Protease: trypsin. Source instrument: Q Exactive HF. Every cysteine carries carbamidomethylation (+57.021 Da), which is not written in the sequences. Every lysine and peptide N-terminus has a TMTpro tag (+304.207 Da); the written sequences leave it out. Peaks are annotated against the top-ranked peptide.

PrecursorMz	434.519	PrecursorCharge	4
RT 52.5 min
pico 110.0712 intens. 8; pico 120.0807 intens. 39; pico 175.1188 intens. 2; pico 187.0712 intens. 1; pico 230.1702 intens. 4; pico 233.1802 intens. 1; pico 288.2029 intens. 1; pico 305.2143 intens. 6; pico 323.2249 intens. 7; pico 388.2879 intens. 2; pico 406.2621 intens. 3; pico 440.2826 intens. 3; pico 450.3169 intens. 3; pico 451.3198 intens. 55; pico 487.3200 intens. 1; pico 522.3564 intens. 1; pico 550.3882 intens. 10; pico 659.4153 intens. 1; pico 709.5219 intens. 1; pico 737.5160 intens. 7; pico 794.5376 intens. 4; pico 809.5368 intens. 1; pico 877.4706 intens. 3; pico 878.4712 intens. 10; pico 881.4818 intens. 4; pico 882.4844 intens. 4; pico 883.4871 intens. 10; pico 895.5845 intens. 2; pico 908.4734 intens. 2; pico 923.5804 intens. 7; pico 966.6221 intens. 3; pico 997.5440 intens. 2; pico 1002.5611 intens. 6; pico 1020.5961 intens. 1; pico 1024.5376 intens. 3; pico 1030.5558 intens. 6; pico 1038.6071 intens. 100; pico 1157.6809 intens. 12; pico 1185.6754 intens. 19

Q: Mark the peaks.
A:
  451.3198 y1
  550.3882 y2
  737.5160 b1
  794.5376 b2
  923.5804 b3
  1038.6071 b4
  1185.6754 b5
  1020.5961 b4-18
  709.5219 a1
  895.5845 a3
  1157.6809 a5
  187.0712 int(GE)
  120.0807 immonium F
  305.2143 cleaved tag

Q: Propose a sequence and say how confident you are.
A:
1. KGEDFVK (very high)